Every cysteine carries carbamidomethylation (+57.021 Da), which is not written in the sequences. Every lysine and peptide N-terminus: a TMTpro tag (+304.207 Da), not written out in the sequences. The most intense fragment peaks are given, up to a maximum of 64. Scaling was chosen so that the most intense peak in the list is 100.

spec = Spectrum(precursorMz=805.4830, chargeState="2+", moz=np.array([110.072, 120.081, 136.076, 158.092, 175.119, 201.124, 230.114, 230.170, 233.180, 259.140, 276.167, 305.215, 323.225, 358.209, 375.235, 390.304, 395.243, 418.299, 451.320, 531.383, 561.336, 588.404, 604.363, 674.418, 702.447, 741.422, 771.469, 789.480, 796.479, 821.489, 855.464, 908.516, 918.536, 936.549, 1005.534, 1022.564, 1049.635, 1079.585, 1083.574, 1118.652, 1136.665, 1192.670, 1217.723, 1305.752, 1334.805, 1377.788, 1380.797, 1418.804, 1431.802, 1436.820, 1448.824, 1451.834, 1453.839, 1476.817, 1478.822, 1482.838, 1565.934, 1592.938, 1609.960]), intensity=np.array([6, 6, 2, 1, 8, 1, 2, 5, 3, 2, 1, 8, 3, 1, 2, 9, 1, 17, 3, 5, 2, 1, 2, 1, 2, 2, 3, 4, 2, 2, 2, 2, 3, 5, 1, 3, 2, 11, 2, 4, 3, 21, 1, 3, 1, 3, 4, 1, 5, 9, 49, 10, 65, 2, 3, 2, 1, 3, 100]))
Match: ILGNSFISVVTR
Assignment confidence: 99%
Mods: only the fixed ones; Precursor error: -0.6 ppm; Matched intensity: 55%; Species: Python bivittatus; Order taken from the database: none
Fragment assignments:
  120.081 immonium F
  158.092 y1-NH3
  175.119 y1
  259.140 y2-NH3
  276.167 y2
  305.215 whole tag
  358.209 y3-NH3
  375.235 y3
  390.304 a1
  418.299 b1
  531.383 b2
  561.336 y5
  588.404 b3
  674.418 y6
  702.447 b4
  771.469 b5-H2O
  789.480 b5
  796.479 precursor-H2O++
  821.489 y7
  908.516 y8
  918.536 b6-H2O
  936.549 b6
  1005.534 y9-NH3
  1022.564 y9
  1049.635 b7
  1079.585 y10
  1118.652 b8-H2O
  1136.665 b8
  1192.670 y11
  1217.723 b9-H2O
  1334.805 b10
  1609.960 precursor

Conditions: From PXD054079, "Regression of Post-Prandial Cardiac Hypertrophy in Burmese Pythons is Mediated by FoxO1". Material from Python bivittatus was analysed. Sample conditions: material: heart ventricle tissue; mixed: pooled feeding timepoints (TMT multiplex). enzyme=trypsin. Which instrument? Q Exactive HF-X. The software merged each recognised isotope cluster into one peak at charge 1.